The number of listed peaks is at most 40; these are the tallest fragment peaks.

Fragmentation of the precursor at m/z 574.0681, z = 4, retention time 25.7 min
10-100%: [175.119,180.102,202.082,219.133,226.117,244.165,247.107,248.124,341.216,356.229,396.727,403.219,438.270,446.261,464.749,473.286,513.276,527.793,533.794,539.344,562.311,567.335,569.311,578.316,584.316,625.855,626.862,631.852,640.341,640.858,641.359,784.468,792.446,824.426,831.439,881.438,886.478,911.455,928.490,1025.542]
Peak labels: 831.439 y7, 928.490 y8, 464.749 y8^2, 1025.542 y9, 513.276 y9^2, 567.335 b5, 792.446 b7, 396.727 b7^2, 446.261 b8^2, 527.793 b9^2, 578.316 b10^2, 569.311 b10-H2O^2, 625.855 b11-H2O^2, 539.344 a5
Sequences that fit: {"GRPK[Carbamidomethyl]APQVYTIPPPKEQMAK": "20%", "[Carbamidomethyl]-GRPKAPQVYTIPPPKEQMAK": "15%"}
Observed mass: 2292.243 Da

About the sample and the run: The proteins underwent trypsin digestion. Setup: Q Exactive, HCD.